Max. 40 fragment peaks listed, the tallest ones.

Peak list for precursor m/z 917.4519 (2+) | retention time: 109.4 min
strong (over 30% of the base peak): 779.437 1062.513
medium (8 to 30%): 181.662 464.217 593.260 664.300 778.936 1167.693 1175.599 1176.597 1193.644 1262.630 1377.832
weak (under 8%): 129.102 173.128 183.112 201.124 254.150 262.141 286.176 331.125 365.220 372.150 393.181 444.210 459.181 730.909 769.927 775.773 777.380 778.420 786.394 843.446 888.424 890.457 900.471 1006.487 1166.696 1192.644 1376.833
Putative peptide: ISAGDQSIGDLIAEAMDK
Confidence: 99%
Molecular formula: C76H128N20O30S
Precursor error: +3.6 ppm
Intensity explained: 38%
Cleavages seen: 12 of 17
Source protein: Chaperonin GroEL 2 (groEL2, P9WPE7)
Residues: 149-166
Organism: Mycobacterium tuberculosis
Neutral mass: 1832.889 Da
Stretches of unproven order: I1-S2, A3-D5, G9-D10, D17-K18
Labelled peaks: 1062.513 [y10] | 664.300 [y6] | 1262.630 [y12] | 464.217 [y4] | 1176.597 [y11 iso1] | 593.260 [y5] | 1175.599 [y11] | 777.380 [y7] | 331.125 [internal-DQS] | 254.150 [b3-H2O] | 183.112 [b2-H2O] | 393.181 [y3] | 890.457 [y8] | 262.141 [y2] | 372.150 [internal-AGDQ] | 129.102 [y1-H2O] | 201.124 [b2] | 173.128 [a2] | 444.210 [b5]

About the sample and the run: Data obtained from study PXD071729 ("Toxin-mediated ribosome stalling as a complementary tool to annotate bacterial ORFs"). The sample under study is from Mycobacterium tuberculosis H37Rv. Digestion of the proteins employed trypsin. The instrument in this experiment was Orbitrap Eclipse.